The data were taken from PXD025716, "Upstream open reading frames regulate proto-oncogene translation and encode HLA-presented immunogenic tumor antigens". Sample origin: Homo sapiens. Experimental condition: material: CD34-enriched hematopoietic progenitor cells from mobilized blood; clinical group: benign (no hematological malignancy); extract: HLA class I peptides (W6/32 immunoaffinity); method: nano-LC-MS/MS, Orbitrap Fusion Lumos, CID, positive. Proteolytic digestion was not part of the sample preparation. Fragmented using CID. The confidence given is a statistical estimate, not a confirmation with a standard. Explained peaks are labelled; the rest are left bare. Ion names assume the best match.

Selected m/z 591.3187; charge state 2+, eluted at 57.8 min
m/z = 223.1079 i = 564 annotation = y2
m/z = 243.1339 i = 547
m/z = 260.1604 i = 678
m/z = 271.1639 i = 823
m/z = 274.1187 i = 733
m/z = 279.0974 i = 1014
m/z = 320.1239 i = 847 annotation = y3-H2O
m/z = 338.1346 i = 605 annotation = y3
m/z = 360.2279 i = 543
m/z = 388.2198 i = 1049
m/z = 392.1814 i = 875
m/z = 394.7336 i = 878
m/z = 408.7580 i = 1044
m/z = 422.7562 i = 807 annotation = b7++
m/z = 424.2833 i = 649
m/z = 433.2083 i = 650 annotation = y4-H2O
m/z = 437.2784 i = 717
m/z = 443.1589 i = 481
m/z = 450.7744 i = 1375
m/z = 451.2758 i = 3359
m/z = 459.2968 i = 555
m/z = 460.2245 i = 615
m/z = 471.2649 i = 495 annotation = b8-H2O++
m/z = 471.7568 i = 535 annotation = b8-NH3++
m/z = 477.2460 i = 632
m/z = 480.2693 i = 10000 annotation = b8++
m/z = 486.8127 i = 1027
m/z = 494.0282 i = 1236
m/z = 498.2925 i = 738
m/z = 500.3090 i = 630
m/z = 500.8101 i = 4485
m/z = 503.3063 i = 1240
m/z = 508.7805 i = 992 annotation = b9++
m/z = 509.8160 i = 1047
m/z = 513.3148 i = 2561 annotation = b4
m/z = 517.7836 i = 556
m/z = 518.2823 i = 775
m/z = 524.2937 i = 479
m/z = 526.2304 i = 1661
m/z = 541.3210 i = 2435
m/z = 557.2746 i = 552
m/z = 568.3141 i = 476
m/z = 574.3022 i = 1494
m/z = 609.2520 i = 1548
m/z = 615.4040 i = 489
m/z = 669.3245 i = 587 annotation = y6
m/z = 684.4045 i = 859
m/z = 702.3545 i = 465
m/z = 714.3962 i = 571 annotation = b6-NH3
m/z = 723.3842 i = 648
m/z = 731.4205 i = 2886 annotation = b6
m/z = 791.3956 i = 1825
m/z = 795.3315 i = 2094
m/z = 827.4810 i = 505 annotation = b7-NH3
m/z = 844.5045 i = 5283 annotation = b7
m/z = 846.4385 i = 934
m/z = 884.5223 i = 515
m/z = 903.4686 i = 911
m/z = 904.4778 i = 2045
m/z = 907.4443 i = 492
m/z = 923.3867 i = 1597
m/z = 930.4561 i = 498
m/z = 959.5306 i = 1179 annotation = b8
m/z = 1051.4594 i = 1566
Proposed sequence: KRLDAFIDGF
Conf.: 0.99
PTMs: none
Cleavages seen: 5 of 9
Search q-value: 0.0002
Protein's organism: Homo sapiens
Neutral mass: 1180.623 Da